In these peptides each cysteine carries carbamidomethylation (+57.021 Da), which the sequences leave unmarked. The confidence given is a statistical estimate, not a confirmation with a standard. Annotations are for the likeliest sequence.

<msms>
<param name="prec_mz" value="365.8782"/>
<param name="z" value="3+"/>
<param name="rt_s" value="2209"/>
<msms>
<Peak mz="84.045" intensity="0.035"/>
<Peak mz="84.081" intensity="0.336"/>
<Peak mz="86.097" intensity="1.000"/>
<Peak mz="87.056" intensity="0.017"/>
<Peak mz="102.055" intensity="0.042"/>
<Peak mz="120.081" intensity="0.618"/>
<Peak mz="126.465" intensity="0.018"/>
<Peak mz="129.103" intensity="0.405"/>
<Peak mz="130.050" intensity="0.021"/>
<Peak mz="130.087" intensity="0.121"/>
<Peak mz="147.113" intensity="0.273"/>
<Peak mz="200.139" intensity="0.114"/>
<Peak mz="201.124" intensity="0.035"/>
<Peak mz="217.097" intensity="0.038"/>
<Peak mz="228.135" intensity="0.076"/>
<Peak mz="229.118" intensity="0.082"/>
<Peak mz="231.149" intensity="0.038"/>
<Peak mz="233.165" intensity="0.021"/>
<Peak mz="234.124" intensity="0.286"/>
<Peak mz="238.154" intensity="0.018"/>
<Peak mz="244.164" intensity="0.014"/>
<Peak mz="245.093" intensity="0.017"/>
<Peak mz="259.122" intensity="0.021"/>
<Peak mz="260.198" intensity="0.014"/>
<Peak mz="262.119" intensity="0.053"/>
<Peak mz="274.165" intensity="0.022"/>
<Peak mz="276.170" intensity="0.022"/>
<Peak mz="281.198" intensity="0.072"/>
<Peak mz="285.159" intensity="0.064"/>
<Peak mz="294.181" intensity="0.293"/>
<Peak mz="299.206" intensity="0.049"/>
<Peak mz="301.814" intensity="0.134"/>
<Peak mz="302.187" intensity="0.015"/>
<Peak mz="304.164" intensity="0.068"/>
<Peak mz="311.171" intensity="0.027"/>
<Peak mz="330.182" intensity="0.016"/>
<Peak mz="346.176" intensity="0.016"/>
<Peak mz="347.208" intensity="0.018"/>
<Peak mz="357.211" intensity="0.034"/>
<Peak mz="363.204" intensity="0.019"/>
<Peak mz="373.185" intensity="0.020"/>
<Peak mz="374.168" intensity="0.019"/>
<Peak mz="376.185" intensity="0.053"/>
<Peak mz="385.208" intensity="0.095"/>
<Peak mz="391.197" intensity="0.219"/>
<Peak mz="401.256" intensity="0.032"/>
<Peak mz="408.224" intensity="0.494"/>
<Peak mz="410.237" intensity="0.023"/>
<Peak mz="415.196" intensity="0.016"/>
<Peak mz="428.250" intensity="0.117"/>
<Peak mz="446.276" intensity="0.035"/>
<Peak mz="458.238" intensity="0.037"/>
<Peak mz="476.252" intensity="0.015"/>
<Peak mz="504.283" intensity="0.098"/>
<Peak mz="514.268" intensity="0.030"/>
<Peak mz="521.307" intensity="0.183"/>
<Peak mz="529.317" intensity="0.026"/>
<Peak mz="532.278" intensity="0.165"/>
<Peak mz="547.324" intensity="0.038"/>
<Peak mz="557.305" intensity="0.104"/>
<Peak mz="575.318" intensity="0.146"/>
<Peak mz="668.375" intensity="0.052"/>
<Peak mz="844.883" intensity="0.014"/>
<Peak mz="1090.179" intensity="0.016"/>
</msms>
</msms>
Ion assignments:
| m/z | ion |
|---|---|
| 147.113 | y1 |
| 294.181 | y2 |
| 408.224 | y3 |
| 521.307 | y4 |
| 668.375 | y5 |
| 200.139 | b2 |
| 299.206 | b3 |
| 428.250 | b4 |
| 575.318 | b5 |
| 129.103 | y1-H2O |
| 130.087 | y1-NH3 |
| 276.170 | y2-H2O |
| 391.197 | y3-NH3 |
| 504.283 | y4-NH3 |
| 281.198 | b3-H2O |
| 410.237 | b4-H2O |
| 557.305 | b5-H2O |
| 547.324 | a5 |
| 201.124 | int. VE-CO |
| 228.135 | int. IN |
| 229.118 | int. VE |
| 234.124 | int. NF-CO |
| 262.119 | int. NF |
| 357.211 | int. KVE |
| 376.185 | int. VEF |
| 84.045 | immonium E-H2O |
| 84.081 | immonium K-NH3 |
| 86.097 | immonium L/I |
| 87.056 | immonium N |
| 102.055 | immonium E |
| 120.081 | immonium F |
ID: AKVEFINFK, very strong, 99%
Bond coverage: 7 of 8
Protein match: HECT-type E3 ubiquitin transferase (SMACR_06263, A0A8S8ZDN5)
Protein's organism: Sordaria macrospora
Residues whose order the peaks leave open: A1-K2

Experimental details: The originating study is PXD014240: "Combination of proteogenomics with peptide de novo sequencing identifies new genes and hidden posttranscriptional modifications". Sample source (organism): Sordaria macrospora. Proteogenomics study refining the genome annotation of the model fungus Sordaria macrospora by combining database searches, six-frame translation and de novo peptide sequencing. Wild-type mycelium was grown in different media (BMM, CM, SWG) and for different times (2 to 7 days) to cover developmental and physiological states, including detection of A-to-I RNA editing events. Recorded for this sample: strain: R19027 (wild type); genotype: wild type; genome: PRJNA391581; material: mycelium; time: 7 days; medium: BMM liquid medium; method: trypsin digestion, pH 8. enzyme=trypsin.